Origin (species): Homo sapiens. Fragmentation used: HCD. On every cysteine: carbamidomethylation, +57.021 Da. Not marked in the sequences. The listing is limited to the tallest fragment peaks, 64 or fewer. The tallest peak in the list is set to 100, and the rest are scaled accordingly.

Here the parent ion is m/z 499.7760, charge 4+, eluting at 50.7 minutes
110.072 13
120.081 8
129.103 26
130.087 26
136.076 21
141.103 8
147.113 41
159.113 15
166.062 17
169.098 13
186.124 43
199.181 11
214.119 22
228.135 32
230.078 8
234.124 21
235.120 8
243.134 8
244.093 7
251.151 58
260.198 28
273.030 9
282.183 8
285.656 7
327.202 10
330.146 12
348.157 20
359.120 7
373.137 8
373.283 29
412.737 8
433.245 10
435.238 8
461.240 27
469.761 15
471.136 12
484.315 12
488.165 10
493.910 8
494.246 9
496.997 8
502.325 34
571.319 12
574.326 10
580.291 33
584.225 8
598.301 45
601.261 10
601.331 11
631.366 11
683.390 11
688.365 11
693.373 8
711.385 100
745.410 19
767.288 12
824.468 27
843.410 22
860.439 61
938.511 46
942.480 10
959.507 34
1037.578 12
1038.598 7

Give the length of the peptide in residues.
It contains 17 residues.

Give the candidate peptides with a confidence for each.
IHPSYLLNVVDNEELIK [high, 99%]

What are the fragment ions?
y1 at 147.113 | y2 at 260.198 | y3 at 373.283 | y4 at 502.325 | y5 at 631.366 | y6 at 745.410 | y7 at 860.439 | y8 at 959.507 | b2 at 251.151 | b4 at 435.238 | b5 at 598.301 | b6 at 711.385 | b7 at 824.468 | b7++ at 412.737 | b8 at 938.511 | b8++ at 469.761 | b9 at 1037.578 | y1-H2O at 129.103 | y1-NH3 at 130.087 | y4-H2O at 484.315 | y7-NH3 at 843.410 | y8-NH3 at 942.480 | b5-H2O at 580.291 | b6-H2O at 693.373 | a6 at 683.390 | int NV-CO at 186.124 | int NV at 214.119 | int LN at 228.135 | int DN at 230.078 | int HP at 235.120 | int EL at 243.134 | int NE at 244.093 | int LNV at 327.202 | int PSY-H2O at 330.146 | int PSY at 348.157 | int DNE at 359.120 | int NEE at 373.137 | int PSYL at 461.240 | int DNEE at 488.165 | int PSYLL at 574.326 | int PSYLLN at 688.365 | immonium H at 110.072 | immonium Y at 136.076

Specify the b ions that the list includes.
b2, b4, b5, b6, b7, b8 and b9.

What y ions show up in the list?
y1, y2, y3, y4, y5, y6, y7 and y8.